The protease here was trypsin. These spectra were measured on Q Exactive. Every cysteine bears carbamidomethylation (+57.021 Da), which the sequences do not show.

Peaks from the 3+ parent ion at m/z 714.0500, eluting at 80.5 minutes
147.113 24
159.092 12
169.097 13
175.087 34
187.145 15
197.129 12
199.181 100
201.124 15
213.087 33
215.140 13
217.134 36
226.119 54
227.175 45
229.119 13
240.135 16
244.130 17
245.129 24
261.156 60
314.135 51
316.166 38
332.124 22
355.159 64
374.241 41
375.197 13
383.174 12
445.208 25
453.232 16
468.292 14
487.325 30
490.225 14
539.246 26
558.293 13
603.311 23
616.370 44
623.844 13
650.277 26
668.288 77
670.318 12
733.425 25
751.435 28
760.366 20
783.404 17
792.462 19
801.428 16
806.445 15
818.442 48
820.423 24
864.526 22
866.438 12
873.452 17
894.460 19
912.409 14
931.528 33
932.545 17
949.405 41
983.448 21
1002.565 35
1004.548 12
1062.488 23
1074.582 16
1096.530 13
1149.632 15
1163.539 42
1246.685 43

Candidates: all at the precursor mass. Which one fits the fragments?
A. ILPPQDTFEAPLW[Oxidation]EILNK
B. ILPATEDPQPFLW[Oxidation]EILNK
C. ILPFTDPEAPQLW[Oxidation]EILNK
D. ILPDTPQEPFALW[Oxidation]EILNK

Option D: ILPDTPQEPFALW[Oxidation]EILNK.

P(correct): 90%
Peak annotations:
* 147.113 = y1
* 261.156 = y2
* 374.241 = y3
* 487.325 = y4
* 616.370 = y5
* 818.442 = y6
* 931.528 = y7
* 1002.565 = y8
* 1149.632 = y9
* 1246.685 = y10
* 623.844 = y10^2
* 227.175 = b2
* 894.460 = b8
* 244.130 = y2-17
* 199.181 = a2
* 314.135 = PDT internal
* 316.166 = PFA internal
* 355.159 = PQE internal
* 445.208 = LW[Oxidation]E internal
* 539.246 = PDTPQ internal
* 558.293 = LW[Oxidation]EI internal
* 668.288 = PDTPQE internal
* 670.318 = PQEPFA internal
* 760.366 = PFALW[Oxidation]E internal
* 159.092 = immonium W